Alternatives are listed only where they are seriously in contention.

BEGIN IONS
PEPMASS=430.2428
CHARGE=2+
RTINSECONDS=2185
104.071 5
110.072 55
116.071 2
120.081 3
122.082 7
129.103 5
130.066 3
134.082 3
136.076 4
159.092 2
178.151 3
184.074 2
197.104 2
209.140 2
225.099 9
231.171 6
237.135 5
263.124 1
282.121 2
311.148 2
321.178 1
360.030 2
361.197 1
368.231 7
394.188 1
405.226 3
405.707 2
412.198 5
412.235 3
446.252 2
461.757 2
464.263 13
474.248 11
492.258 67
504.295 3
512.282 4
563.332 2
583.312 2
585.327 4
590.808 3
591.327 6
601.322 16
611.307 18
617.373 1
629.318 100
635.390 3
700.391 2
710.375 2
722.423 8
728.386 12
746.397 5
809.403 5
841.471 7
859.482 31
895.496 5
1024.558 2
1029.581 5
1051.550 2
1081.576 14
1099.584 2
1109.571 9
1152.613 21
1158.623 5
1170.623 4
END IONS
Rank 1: HSGPIHVL
ID confidence: 99%
Could also be: -
Elemental formula: C39H62N12O10
Monoisotopic mass: 858.4712 Da
Error: -0.2 ppm
Bond coverage: 6 of 7
Protein: Transcription factor E2F5 (E2F5, Q15329)
Taxon: Homo sapiens
Order not fixed by the main ion series: P4-I5
Fragment assignments: {"231.171": "y(2) +VL", "368.231": "y(3) +H", "635.390": "y(6) +GPI", "722.423": "y(7) +S", "225.099": "b(2) +HS", "282.121": "b(3) +G", "492.258": "b(5) +PI", "629.318": "b(6) +H", "728.386": "b(7) +V", "474.248": "b(5)-H2O", "611.307": "b(6)-H2O", "710.375": "b(7)-H2O", "197.104": "a(2)", "464.263": "a(5)", "601.322": "a(6)", "700.391": "a(7)", "859.482": "p", "209.140": "HV-CO internal", "237.135": "HV internal", "405.226": "GPIH internal", "110.072": "imm(H)"}

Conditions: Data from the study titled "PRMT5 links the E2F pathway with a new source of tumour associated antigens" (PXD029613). The sample derives from Homo sapiens. Experimental condition: strain: HCT116; material: colon cancer cells. Take into account that no protease digestion was applied to these peptides. These spectra were measured on Orbitrap Fusion Lumos.